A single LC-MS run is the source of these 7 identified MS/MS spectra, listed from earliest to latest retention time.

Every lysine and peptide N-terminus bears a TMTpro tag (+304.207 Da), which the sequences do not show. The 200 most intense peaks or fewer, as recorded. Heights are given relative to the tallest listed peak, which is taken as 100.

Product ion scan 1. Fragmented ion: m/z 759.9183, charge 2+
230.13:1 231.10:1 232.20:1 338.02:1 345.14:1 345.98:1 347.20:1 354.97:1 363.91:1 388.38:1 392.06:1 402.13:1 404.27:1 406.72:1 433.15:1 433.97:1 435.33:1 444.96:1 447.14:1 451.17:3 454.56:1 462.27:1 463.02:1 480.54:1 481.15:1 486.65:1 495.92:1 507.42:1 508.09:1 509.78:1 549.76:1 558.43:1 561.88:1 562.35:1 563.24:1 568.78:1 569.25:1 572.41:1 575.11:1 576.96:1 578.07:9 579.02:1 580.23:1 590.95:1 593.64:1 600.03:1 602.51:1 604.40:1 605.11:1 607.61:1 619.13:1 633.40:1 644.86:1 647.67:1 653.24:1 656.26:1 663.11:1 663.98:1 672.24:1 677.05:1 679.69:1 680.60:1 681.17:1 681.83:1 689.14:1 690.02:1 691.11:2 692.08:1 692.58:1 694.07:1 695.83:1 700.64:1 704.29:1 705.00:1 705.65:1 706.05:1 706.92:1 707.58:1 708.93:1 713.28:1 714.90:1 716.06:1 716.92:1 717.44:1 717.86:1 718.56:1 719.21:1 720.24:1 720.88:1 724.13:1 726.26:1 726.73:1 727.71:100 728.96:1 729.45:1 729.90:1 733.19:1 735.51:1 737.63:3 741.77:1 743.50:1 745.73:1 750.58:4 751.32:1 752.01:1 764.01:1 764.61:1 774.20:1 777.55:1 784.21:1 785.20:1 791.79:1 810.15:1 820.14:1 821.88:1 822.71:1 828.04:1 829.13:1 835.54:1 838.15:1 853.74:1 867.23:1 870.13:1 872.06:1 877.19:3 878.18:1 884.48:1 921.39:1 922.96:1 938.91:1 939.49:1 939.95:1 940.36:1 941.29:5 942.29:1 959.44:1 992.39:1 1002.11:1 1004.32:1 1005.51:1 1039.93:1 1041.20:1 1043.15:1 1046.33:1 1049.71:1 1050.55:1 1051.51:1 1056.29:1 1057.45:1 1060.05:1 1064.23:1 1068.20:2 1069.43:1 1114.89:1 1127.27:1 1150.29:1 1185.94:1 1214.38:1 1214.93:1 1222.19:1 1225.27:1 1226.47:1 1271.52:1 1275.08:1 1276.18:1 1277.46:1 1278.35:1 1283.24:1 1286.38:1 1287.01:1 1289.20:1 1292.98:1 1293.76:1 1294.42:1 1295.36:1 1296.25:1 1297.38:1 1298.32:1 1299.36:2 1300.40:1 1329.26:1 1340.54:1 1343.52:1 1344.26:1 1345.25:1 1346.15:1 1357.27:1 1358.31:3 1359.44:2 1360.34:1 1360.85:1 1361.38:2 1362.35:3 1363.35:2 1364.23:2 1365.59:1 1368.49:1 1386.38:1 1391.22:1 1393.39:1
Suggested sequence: SADLM[+15.9949]TEK - 90%
PTMs: oxidation on M5; Elemental formula: C52[13C]14H113N11[15N]4O22S; Mass error: -2.4 ppm; Matched intensity: 12%
Ions assigned:
y1	451.17
y5	941.29
b3	578.07
b7	1068.20
p-H2O^2	750.58
b3 isotope	579.02
y5 isotope	942.29

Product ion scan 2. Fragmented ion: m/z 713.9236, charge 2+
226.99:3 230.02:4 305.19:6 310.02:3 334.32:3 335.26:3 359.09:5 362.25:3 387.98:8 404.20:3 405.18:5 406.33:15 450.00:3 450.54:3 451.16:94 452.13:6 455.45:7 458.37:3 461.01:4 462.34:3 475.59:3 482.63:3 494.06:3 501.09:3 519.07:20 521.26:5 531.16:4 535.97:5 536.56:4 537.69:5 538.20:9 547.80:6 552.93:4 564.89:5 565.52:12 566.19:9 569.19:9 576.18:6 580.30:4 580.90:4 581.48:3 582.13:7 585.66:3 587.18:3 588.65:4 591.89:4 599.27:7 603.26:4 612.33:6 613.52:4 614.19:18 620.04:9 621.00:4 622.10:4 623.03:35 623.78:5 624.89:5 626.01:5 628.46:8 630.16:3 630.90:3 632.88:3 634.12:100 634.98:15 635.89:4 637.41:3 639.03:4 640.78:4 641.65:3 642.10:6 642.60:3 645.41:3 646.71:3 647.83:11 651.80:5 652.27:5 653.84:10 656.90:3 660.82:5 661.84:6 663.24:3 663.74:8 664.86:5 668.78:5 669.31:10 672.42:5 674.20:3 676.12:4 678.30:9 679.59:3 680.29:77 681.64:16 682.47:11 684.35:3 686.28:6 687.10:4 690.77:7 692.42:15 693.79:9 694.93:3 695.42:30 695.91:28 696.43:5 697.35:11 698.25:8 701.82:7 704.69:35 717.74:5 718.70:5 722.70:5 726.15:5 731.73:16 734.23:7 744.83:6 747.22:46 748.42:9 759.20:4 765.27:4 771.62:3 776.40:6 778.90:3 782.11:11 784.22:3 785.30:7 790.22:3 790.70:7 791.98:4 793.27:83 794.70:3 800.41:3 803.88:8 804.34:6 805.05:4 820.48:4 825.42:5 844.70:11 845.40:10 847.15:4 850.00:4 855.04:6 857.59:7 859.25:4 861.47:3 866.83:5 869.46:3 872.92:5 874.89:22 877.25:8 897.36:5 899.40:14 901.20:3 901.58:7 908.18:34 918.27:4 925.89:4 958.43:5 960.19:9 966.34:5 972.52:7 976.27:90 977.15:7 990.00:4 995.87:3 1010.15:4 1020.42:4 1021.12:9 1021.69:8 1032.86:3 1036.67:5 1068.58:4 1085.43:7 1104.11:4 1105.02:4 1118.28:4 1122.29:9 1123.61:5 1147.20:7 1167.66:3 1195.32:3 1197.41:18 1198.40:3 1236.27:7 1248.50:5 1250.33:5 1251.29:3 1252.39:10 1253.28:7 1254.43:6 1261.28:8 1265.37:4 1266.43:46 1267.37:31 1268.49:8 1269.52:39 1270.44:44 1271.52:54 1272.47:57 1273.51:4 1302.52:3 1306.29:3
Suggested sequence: TLDIGGDK - 99%
PTMs: only the fixed ones; Elemental formula: C50[13C]14H109N11[15N]4O20; Mass error: +0.1 ppm; Matched intensity: 34%
Ions assigned:
y1	451.16
y2	566.19
y3	623.03
y4	680.29
y5	793.27
y6	908.18
y7	1021.12
b2	519.07
b3	634.12
b4	747.22
b5	804.34
b7	976.27
b2-H2O	501.09
p-H2O^2	704.69
y1 isotope	452.13
b3 isotope	634.98
b4 isotope	748.42
b7 isotope	977.15

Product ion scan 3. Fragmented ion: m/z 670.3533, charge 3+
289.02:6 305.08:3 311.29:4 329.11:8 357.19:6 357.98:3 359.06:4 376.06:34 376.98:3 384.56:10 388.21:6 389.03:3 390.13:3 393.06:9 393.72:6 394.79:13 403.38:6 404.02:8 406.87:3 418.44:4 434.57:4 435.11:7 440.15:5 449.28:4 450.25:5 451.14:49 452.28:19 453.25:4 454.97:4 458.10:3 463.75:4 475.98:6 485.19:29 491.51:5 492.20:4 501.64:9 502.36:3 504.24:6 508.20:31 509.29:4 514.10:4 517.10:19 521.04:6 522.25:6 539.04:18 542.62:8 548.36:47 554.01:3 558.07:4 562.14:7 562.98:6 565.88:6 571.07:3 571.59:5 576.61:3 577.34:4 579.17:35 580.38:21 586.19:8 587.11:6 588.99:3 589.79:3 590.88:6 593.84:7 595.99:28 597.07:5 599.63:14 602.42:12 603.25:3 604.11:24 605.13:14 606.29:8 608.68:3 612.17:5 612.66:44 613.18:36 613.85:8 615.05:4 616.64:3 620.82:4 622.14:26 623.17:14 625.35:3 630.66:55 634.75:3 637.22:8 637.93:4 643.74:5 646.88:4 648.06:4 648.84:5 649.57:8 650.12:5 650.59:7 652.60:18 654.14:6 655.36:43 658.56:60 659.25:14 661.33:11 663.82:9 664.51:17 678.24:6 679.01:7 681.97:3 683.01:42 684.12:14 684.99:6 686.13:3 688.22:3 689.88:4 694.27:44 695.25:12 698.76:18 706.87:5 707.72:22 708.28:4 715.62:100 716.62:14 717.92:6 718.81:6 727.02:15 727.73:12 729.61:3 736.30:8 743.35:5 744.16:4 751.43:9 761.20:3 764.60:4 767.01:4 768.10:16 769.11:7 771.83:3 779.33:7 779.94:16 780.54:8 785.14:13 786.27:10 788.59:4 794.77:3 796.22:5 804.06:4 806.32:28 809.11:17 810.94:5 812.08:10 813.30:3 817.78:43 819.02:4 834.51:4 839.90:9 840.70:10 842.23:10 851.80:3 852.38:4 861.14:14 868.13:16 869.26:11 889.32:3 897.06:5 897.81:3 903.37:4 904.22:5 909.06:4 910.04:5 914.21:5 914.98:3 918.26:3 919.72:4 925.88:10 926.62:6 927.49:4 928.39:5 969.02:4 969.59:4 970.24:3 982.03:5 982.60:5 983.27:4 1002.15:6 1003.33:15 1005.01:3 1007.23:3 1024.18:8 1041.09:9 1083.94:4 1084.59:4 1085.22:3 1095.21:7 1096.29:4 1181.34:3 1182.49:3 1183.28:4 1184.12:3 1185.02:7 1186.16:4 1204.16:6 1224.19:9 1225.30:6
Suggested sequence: YDADVNLEYNGK - 90%
PTMs: only the fixed ones; Elemental formula: C77[13C]14H139N17[15N]4O29; Mass error: -0.9 ppm; Matched intensity: 18%
Ions assigned:
y1	451.14
y2	508.20
y3	622.14
y4	785.14
y4^2	393.06
b3	654.14
b5	868.13
b7^2	548.36
b8^2	612.66
b9^2	694.27
b10^2	751.43
b11^2	779.94
p-H2O^3	664.51
y1 isotope	452.28
y2 isotope	509.29
b5 isotope	869.26

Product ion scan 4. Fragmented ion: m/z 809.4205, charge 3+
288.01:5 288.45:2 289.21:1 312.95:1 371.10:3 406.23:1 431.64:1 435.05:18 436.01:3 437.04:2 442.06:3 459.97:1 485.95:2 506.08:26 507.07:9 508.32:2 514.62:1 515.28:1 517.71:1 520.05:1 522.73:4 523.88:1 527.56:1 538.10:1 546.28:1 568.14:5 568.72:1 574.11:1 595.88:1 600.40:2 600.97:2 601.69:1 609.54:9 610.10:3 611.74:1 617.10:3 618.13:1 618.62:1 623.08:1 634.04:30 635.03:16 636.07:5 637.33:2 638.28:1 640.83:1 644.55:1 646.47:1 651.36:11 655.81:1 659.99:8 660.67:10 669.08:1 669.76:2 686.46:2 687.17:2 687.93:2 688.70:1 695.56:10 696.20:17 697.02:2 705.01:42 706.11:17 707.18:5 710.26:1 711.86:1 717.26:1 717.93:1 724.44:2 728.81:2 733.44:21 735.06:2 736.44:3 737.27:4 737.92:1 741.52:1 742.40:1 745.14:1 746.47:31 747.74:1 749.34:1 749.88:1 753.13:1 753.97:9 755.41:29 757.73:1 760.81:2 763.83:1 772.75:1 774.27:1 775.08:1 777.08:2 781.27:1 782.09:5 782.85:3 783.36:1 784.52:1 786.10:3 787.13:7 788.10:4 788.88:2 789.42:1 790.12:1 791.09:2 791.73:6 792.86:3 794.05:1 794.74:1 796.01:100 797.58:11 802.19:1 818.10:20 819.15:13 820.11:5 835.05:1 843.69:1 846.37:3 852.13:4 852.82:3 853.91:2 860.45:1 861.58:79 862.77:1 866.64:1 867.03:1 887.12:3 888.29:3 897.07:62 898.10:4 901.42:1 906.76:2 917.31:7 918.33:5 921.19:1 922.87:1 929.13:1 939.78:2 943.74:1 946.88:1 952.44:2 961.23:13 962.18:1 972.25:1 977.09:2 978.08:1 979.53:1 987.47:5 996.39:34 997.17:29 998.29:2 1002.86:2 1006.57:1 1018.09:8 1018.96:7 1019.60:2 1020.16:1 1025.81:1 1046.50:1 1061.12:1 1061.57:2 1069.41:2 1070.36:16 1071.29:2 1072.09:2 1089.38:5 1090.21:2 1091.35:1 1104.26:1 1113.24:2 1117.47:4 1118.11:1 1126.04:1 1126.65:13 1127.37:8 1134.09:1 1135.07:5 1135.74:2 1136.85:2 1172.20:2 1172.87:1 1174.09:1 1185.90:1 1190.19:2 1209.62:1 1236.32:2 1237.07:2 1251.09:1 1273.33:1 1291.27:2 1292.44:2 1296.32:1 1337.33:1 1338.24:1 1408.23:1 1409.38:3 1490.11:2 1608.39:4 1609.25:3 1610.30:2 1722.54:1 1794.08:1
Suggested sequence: TNDVAGDGTTTATVLAQAM[+15.9949]IR - 99%
PTMs: oxidation on M19; Elemental formula: C94[13C]7H173N27[15N]2O37S; Mass error: -1.9 ppm; Matched intensity: 61%
Ions assigned:
y2	288.01
y3	435.05
y4	506.08
y5	634.04
y6	705.01
y7	818.10
y8	917.31
y9	1018.09
y10	1089.38
b7	977.09
b10	1236.32
b13^2	755.41
b14	1608.39
b15^2	861.58
b16^2	897.07
b17^2	961.23
b18^2	996.39
b19^2	1070.36
b20^2	1126.65
b5-H2O	787.13
b10-H2O^2	609.54
b11-H2O^2	659.99
b12-H2O^2	695.56
b13-H2O^2	746.47
b14-H2O^2	796.01
y3 isotope	436.01
y4 isotope	507.07
y6 isotope	706.11
y7 isotope	819.15
y8 isotope	918.33
b7 isotope	978.08
y10 isotope	1090.21
b14 isotope	1609.25

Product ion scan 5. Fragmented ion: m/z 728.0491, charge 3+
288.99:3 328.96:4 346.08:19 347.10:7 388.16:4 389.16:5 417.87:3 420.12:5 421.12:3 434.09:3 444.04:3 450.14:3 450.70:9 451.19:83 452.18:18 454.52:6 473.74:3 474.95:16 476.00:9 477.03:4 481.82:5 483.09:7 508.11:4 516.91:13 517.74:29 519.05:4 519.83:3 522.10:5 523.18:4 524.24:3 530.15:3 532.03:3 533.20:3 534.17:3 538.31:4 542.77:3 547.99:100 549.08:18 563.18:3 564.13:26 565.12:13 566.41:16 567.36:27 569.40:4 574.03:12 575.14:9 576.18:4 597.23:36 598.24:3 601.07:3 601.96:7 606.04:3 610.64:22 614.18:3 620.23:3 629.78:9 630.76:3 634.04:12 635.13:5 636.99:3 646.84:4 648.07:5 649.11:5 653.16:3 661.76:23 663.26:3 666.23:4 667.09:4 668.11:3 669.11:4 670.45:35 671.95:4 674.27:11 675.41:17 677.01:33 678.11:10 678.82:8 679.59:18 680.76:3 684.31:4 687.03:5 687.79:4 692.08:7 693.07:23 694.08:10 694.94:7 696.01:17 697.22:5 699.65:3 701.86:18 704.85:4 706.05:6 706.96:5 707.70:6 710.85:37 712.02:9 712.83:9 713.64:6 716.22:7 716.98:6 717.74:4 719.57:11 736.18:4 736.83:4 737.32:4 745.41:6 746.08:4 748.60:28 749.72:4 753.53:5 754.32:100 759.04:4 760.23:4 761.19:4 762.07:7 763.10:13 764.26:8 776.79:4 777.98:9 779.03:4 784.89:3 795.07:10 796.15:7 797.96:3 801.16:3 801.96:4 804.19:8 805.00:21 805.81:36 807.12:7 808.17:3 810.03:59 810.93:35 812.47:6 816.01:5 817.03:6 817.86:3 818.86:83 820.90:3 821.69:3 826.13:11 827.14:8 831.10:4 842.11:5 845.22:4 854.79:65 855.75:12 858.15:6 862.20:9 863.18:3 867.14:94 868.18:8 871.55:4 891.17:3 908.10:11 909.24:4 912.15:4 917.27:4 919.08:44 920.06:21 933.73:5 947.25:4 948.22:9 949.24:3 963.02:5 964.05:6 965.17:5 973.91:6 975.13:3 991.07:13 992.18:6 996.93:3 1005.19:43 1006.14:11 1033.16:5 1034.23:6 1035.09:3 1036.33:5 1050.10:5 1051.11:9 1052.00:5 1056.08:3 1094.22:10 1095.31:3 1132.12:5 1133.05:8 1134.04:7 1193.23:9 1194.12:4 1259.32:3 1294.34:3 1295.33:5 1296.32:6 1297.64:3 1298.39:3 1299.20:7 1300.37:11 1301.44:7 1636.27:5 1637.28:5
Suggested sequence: TLEEGQAVSFEIVEGNR - 90%
PTMs: only the fixed ones; Elemental formula: C88[13C]7H153N23[15N]2O33; Mass error: +0.8 ppm; Matched intensity: 10%
Ions assigned:
y3	346.08
b11^2	748.60
b12^2	805.00
b13^2	854.79
b14^2	919.08
y9-H2O^2	516.91
b9^2 or y11^2	610.64

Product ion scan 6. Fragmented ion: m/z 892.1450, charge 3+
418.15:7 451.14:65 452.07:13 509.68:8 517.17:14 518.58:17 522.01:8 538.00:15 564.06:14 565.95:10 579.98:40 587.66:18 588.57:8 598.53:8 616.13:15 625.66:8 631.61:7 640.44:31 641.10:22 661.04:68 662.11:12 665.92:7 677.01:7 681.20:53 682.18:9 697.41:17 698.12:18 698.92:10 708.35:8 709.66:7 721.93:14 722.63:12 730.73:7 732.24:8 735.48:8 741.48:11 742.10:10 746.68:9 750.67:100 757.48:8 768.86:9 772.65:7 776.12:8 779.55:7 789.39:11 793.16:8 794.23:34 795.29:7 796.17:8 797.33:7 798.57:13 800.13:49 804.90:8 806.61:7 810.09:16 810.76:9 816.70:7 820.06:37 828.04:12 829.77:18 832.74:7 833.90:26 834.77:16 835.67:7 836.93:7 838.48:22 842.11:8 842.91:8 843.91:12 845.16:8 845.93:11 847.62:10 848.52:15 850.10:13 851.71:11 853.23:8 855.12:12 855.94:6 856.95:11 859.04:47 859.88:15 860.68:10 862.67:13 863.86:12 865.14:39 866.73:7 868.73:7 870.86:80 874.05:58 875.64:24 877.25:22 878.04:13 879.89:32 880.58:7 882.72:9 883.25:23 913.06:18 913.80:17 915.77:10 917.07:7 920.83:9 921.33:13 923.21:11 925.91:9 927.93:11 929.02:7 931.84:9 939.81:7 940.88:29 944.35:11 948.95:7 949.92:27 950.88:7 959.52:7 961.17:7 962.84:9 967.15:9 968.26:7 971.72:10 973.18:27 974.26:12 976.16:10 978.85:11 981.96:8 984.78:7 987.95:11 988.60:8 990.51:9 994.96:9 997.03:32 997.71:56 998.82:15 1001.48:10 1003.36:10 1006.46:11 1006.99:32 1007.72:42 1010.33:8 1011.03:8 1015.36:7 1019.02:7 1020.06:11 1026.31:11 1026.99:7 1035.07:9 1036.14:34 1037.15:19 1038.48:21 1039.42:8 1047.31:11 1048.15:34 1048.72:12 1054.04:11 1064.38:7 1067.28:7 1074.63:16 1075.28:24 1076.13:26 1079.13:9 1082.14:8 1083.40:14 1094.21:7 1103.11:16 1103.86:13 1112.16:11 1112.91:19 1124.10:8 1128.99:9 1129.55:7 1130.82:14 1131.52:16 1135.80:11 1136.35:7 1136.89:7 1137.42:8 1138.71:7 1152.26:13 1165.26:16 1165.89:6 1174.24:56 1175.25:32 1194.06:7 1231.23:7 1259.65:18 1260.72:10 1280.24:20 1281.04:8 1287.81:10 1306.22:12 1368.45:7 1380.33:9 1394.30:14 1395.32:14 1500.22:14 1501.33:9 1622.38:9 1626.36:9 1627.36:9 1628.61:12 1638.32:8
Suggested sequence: LVGSPPGYVGYDEGGQLTEK - 99%
PTMs: only the fixed ones; Elemental formula: C108[13C]14H190N24[15N]4O38; Mass error: -0.6 ppm; Matched intensity: 33%
Ions assigned:
y1	451.14
y2	579.98
y3	681.20
y4	794.23
y7	1036.14
y8	1165.26
y9	1280.24
y9^2	640.44
y11^2	750.67
y12^2	800.13
y16^2	1007.72
y19^2	1128.99
b1	418.15
b2	517.17
b4	661.04
b6	855.12
b8	1075.28
b9	1174.24
b10	1231.23
b10^2	616.13
b11	1394.30
b13^2	820.06
b16^2	940.88
b17^2	997.71
b18^2	1048.15
y6-H2O	961.17
y1 isotope	452.07
b4 isotope	662.11
y3 isotope	682.18
y4 isotope	795.29
b6 isotope	855.94
y7 isotope	1037.15
b9 isotope	1175.25
y9 isotope	1281.04
b11 isotope	1395.32

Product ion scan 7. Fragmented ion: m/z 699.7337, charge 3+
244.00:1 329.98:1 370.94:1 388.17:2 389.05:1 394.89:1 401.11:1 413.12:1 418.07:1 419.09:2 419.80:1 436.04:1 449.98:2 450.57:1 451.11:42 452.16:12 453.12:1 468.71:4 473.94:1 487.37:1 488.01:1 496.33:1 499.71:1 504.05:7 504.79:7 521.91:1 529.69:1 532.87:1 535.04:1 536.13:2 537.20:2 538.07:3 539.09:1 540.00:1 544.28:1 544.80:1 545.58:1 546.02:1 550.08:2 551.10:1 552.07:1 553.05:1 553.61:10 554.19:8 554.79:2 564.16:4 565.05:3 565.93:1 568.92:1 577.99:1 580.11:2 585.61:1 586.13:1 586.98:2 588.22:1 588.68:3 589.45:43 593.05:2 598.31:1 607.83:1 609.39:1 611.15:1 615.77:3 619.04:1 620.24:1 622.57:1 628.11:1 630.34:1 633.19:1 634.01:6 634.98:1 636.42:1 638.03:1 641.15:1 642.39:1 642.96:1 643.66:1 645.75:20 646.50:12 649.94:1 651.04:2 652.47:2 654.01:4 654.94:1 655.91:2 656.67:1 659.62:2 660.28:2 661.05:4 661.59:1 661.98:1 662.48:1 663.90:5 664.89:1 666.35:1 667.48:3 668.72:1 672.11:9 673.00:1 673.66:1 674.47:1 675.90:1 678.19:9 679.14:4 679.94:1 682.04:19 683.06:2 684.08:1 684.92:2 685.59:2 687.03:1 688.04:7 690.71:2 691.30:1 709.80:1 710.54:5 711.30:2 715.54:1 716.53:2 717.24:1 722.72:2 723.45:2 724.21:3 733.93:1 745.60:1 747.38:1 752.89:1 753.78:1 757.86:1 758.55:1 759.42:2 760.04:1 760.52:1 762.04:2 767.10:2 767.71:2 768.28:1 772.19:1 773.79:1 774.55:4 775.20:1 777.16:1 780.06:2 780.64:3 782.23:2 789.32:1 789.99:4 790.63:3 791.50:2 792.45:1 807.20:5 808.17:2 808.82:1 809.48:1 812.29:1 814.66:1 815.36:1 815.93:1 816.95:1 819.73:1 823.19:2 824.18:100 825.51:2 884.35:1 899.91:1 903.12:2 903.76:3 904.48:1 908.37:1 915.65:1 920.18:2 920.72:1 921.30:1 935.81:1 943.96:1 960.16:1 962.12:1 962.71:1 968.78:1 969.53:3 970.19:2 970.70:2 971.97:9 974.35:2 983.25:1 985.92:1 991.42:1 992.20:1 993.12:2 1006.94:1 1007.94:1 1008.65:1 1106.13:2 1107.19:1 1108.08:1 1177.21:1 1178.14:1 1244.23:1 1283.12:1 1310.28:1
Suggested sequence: GM[+15.9949]EQAVAVAIENLK - 90%
PTMs: oxidation on M2; Elemental formula: C79[13C]14H159N19[15N]4O28S; Mass error: -0.2 ppm; Matched intensity: 44%
Ions assigned:
y1	451.11
y2	564.16
y3	678.19
y4	807.20
b7^2	504.05
b8^2	553.61
b9^2	589.45
b10^2	645.75
b13^2	824.18
y6-NH3	974.35
y1 isotope	452.16
y3 isotope	679.14
y4 isotope	808.17

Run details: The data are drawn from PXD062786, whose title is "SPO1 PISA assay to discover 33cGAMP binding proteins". The sample originates from Bacillus phage SPO1. The study asks which proteins in Bacillus phage SPO1-infected cell lysate bind the bacterial immune signal 3′3′-cGAMP, as part of discovering the anti-CBASS protein Acb4. Lysates were incubated with buffer, 3′3′-cGAMP or 3′3′-cGG, heated across a temperature gradient, and the soluble proteins were compared by TMT-multiplexed proteome integral solubility alteration (PISA) proteomics. Experimental condition: material: phage-infected cell lysate; extract: soluble protein after heat treatment (PISA); multiplexed conditions: buffer control, 3′3′-cGAMP 200 µM, 3′3′-cGG 200 µM; heat gradient 48–58 °C. Protease: trypsin. Fragmentation by CID; spectra measured on Orbitrap Eclipse. Fragments were measured at unit resolution, so match them within 0.5 m/z.